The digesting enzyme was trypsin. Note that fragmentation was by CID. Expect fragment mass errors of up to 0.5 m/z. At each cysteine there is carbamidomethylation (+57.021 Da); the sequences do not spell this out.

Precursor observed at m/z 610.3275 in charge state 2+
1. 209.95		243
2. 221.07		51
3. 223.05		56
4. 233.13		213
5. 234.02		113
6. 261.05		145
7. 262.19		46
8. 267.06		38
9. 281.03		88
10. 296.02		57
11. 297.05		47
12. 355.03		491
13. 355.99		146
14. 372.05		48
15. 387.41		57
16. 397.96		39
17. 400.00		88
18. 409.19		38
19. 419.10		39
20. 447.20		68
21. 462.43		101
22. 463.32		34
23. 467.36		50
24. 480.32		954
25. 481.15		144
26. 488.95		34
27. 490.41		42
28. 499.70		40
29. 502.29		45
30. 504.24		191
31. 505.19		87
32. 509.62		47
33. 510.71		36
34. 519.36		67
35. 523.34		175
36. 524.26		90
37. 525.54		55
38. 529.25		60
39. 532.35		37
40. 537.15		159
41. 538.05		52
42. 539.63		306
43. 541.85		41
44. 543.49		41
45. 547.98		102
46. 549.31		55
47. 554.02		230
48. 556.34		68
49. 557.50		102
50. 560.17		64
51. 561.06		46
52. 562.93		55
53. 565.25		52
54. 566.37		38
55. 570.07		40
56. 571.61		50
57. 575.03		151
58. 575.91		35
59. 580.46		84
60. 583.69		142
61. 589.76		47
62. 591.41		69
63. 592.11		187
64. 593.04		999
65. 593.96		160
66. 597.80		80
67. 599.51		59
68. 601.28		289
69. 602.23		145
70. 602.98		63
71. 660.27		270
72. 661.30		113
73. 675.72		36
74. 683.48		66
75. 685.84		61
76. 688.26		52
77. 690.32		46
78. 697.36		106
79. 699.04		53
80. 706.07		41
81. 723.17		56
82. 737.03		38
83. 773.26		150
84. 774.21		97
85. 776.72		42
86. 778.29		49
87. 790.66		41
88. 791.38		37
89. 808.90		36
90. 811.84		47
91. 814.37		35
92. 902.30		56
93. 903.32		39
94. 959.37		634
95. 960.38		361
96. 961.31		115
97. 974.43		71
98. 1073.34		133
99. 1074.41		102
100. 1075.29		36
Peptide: FIGELHNYVK [confident]
Mods: none | Formula: C58H86N14O15 | Calculated monoisotopic mass: 1218.6397 Da | Mass error: +0.6 ppm | Bond coverage: 8 of 9 | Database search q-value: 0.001 | Precursor neutral mass: 1218.640 Da | Order not shown by the fragments: F1-I2
Peak labels: [(409.19, "y3"), (523.34, "y4"), (660.27, "y5"), (773.26, "y6"), (902.30, "y7"), (959.37, "y8"), (480.32, "y8++"), (261.05, "b2"), (447.20, "b4"), (560.17, "b5"), (697.36, "b6"), (974.43, "b8"), (1073.34, "b9"), (233.13, "a2"), (419.10, "a4"), (537.15, "b9++ or y9++"), (601.28, "parent-H2O++"), (661.30, "y5 iso1"), (774.21, "y6 iso1"), (903.32, "y7 iso1"), (960.38, "y8 iso1"), (1074.41, "b9 iso1")]